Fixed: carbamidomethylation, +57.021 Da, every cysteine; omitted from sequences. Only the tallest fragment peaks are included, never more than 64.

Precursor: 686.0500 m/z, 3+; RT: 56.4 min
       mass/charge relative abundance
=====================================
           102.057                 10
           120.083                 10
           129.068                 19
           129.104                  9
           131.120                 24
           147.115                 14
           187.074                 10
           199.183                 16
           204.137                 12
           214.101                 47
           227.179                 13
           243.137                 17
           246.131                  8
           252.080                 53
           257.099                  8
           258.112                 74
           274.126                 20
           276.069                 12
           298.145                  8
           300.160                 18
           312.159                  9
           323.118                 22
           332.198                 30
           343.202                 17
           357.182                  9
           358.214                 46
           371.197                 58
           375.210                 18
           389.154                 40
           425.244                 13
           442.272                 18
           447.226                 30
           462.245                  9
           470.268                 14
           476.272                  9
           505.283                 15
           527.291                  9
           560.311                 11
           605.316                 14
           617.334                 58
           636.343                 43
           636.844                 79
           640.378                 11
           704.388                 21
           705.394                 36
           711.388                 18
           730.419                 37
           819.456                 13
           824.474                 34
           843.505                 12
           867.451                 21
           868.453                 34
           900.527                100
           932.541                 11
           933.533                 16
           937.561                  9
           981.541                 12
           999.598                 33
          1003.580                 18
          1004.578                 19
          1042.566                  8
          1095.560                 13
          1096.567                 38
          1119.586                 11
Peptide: RPVAGETIIGEDLSLFPGGK
Reliability: 90%
Formula: C92H150N24O29; Error: +13.7 ppm; Intensity explained: 12%; Bonds covered: 7 of 19; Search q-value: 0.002; From protein: Ribokinase (rbsK, A0A1D2K6W5); Protein's organism: Brochothrix thermosphacta; Neutral mass: 2055.128 Da
Assigned peaks:
m/z 147.12: y1
m/z 204.14: y2
m/z 358.21: y4
m/z 505.28: y5
m/z 1119.59: y11
m/z 711.39: b7
m/z 824.47: b8
m/z 937.56: b9
m/z 129.10: y1-H2O
m/z 102.06: Imm-E
m/z 120.08: Imm-F

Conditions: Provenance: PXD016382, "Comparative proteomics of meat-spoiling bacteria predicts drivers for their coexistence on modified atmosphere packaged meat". Recorded for this sample: material: bacterial cells; medium: meat simulation medium; time: exponential growth phase. Peptides were generated by digestion with trypsin. The fragmentation method was HCD, and the measurements were made on Q Exactive HF-X.